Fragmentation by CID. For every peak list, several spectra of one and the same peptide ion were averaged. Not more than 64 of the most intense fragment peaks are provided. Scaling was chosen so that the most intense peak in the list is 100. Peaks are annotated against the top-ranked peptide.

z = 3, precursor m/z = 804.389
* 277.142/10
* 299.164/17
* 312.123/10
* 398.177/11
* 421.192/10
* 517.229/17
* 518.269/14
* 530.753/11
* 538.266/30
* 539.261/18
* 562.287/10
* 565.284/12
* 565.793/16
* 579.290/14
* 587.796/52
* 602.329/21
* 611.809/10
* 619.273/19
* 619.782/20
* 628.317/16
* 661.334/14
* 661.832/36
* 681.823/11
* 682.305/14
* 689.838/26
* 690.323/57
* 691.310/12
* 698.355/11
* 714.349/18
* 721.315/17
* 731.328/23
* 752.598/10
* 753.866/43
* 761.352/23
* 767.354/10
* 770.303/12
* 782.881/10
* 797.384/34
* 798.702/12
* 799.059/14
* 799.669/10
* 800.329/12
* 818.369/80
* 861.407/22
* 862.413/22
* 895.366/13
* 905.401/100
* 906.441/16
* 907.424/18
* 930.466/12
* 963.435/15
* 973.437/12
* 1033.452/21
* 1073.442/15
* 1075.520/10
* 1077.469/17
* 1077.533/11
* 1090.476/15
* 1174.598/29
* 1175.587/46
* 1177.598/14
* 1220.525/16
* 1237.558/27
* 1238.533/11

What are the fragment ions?
518.269 = y4; 690.323 = y6 +GN(deam); 761.352 = y7 +A; 818.369 = y8 +G; 905.401 = y9 +S; 1033.452 = y10 +Q; 517.229 = y10^2+; 1090.476 = y11 +G; 1237.558 = y12 +F; 619.273 = y12^2+; 299.164 = b3 +GQI; 602.329 = b5 +FR; 1075.520 = b9; 538.266 = b9^2+; 1174.598 = b10 +V; 587.796 = b10^2+; 661.334 = b11^2+ +F; 689.838 = b12^2+ +G; 753.866 = b13^2+ +Q; 797.384 = b14^2+ +S; 861.407 = b16^2+ +GA; 1073.442 = y11-NH3; 1220.525 = y12-NH3; 579.290 = b10-NH3^2+; 798.702 = p-NH3^3+; 619.782 = y12^2+ M+1

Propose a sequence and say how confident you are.
GQIFRPDNFVFGQSGAGN(deam)NWAK
Probability correct: 90%
Also possible: GQIFRPDNFVFGQSGAGNN(deam)WAK (confidence 10%)
The doubt is over which residue is modified.

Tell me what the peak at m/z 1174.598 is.
The peak at m/z 1174.598 comes from b10, that is, the first 10 residues (GQIFRPDNFV), charge 1+.

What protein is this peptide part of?
Tubulin beta-6 chain (TUBB6, Q41783), residues 82 to 103 (not unique: other genes encoding it, 4).